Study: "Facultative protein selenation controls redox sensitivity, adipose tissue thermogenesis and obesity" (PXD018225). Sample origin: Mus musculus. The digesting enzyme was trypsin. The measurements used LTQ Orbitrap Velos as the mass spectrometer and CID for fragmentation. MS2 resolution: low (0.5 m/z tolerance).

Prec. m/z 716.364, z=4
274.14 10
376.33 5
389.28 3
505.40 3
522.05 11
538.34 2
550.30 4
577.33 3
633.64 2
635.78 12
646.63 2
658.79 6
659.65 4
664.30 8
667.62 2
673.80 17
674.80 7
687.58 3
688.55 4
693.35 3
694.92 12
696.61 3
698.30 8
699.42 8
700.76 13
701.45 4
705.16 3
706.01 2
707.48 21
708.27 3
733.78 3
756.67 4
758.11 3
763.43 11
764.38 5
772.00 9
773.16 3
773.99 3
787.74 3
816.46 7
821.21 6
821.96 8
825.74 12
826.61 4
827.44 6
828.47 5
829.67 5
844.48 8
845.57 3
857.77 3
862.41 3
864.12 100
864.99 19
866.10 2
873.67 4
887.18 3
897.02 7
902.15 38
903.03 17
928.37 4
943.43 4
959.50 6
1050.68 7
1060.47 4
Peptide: (tmt)-YAIGEPTVPSTLAEEFTYNPFMR (fairly confident, 90%)
Mods: a TMT 6/10/11-plex tag on the N-terminus; Chemical formula: C129[13C]4H197N28[15N]O39S; Monoisotopic mass: 2861.4149 Da; Intensity explained: 21%; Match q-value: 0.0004; Source protein: Hydroxyacylglutathione hydrolase, mitochondrial (Hagh, Q99KB8); Location: 253-275; Neutral mass: 2861.427 Da; Order not shown by the fragments: Y1-I3, G4-E5, P6-V8, P9-T11, L12-F16, P20-R23
What each peak is: 550.30 is y4, 577.33 is b3, 664.30 is y5, 673.80 is b11 2+, 763.43 is b5, 764.38 is b5 iso1, 827.44 is y6, 902.15 is y15 2+, 928.37 is y7, 1050.68 is y18 2+, 1060.47 is b8